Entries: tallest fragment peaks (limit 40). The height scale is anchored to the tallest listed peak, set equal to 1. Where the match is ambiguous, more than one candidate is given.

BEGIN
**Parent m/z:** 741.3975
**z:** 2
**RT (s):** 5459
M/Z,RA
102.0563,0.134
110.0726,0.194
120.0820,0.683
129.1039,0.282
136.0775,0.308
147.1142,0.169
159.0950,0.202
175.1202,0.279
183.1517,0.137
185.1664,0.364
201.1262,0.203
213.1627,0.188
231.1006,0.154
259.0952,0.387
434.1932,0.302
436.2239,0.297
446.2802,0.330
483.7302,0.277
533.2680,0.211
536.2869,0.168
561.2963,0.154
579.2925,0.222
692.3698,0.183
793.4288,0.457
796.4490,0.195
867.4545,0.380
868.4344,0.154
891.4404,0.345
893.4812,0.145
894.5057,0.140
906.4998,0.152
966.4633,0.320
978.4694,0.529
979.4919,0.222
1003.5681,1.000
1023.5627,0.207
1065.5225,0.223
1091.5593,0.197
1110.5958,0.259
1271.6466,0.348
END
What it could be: {"EEISGVAFIFNQK": "99%"}
Mods: none
Monoisotopic mass: 1480.7562 Da
Precursor error: +16.4 ppm
Intensity explained: 24%
Bonds covered: 6 of 12
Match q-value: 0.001
Observed mass: 1480.780 Da
Peptide ends: one end was not made by the enzyme
Order taken from the database: G5-A7, F8-I9, F10-Q12
Ions assigned: 147.1142 = y(1); 536.2869 = y(4); 796.4490 = y(6); 1023.5627 = y(9); 1110.5958 = y(10); 259.0952 = b(2); 129.1039 = y(1)-H2O; 102.0563 = a(1); 231.1006 = a(2); 120.0820 = F immonium

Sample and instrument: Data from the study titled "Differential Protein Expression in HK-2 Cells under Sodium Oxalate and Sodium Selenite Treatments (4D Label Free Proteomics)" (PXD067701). The biological material was derived from Homo sapiens. Conditions of this sample: strain: HK-2; material: cells. The sample was digested using trypsin. Precursors were fragmented using HCD; instrument: Q Exactive.